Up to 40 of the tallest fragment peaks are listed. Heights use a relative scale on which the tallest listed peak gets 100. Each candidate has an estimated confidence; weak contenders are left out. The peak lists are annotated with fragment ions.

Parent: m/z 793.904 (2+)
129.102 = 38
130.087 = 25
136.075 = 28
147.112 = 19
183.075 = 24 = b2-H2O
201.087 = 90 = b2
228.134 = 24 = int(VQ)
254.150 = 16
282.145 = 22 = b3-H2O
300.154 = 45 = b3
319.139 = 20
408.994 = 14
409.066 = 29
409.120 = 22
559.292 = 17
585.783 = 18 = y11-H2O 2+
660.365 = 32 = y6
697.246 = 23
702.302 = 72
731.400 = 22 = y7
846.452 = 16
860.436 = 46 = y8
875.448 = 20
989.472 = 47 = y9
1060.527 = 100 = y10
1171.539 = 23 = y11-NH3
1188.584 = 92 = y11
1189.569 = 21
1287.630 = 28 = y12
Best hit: EAVVQAEEAAAEITR
Estimated probability: 0.99
Mods: none | Cleavages seen: 8 of 14 | Source protein: Nucleolar protein 56 (Nop56, Q9D6Z1) | Location: 423-437 | Observed mass: 1585.793 Da | Stretches of unproven order: E1-A2, A10-R15

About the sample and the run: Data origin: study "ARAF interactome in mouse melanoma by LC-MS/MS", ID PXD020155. Sampled organism(s): Mus musculus. Experimental condition: strain: NRAS-mutated mouse melanoma cells; material: cultured melanoma cells; medium: HAM F-12 with 10% fetal bovine serum; extract: anti-ARAF immunoprecipitation, on-bead tryptic digest. Digest: trypsin. Instrument used: Q Exactive HF-X. Fragmentation used: HCD.